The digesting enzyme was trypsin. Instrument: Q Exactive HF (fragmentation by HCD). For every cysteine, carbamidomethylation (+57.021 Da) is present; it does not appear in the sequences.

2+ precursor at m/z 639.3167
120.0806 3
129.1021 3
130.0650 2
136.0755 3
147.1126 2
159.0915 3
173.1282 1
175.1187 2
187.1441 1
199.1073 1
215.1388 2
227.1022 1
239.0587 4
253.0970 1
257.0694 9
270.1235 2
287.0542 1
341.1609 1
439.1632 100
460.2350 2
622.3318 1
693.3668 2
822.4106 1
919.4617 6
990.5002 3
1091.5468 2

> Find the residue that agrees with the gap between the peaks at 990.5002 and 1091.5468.
The gap amounts to 101.0466; the matching residue is threonine (T) at residue mass 101.0477.

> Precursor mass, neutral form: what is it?
Neutral mass: 1276.619 Da; formula: (m/z − 1.00728) × 2.

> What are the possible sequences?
{"WTAPEALNYGR": "99%"}

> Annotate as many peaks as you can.
y1 175.1187, y5 622.3318, y6 693.3668, y7 822.4106, y8 919.4617, y8(2+) 460.2350, y9 990.5002, y10 1091.5468, b2-18 270.1235, b3-18 341.1609, Imm-Y 136.0755, Imm-W 159.0915

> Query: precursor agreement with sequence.
Calc. m/z 639.3173, error -0.9 ppm.